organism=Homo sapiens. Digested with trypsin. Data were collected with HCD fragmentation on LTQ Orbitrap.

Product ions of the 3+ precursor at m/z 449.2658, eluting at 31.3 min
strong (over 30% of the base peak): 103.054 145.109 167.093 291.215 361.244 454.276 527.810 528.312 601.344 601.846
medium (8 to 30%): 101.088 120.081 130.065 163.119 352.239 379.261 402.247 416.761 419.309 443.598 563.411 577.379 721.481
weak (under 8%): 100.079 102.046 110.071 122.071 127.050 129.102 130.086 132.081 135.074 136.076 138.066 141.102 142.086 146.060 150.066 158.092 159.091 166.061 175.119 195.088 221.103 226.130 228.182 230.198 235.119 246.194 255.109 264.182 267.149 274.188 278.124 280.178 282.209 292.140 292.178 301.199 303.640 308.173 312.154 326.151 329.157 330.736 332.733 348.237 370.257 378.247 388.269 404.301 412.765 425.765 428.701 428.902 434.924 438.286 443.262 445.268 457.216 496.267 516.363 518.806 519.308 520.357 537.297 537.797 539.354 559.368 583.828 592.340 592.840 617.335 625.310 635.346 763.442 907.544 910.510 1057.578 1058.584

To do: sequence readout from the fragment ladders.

The precursor is at m/z 449.2658, its charge is 3+, and its neutral mass is 1344.776 Da.

The y-ion series, read from the C-terminus, with a start of 19.018 (water plus a proton):
y1 291.215: +272.197 = K(+144.10)
y2 563.411: +272.196 = K(+144.10)
y4 721.481: +158.070 = a gap, perhaps A + S, or G + T
y? 907.544: +186.063 = a gap, perhaps W, or A + D, or E + G
From the last y ion to the whole peptide (MH+): 438.24 = possibly F + F, after taking off the terminal +144.10

b series, read from the N-terminus, beginning at a proton (1.007):
b1 292.178: +291.171 = F with the terminal +144.10
b3 496.267: +204.089 = a gap, perhaps F + G
b4 625.310: +129.043 = E

Joining the ladders at b 292.178 and y 907.544: 147.07 = F
Joining the ladders at b 496.267 and y 907.544: 57.02 = G

So far the sequence reads [iTRAQ4plex]-FFGE<gap 158.070>K[iTRAQ4plex]K[iTRAQ4plex], with masses in place of the unread parts.

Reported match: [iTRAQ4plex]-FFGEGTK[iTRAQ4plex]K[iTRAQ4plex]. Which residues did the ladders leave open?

- GT: calculated 158.069, observed 158.070
Its calculated mass is 1344.777 Da, and the precursor gives 1344.776.

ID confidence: 0.99
Peak labels: 528.31 (y7^2 isotope), 291.22 (y1), 527.81 (y7^2), 361.24 (y4^2), 454.28 (y6^2), 145.11 (cleaved tag), 120.08 (F immonium), 721.48 (y4), 416.76 (y5-18^2), 352.24 (y4-18^2), 563.41 (y2), 625.31 (b4), 425.77 (y5^2), 519.31 (y7-18^2 isotope), 292.18 (b1), 332.73 (y3^2), 518.81 (y7-18^2), 445.27 (y6-18^2), 907.54 (y6), 282.21 (y2^2), 274.19 (y1-17), 443.26 (prec-18^3), 264.18 (a1), 496.27 (b3)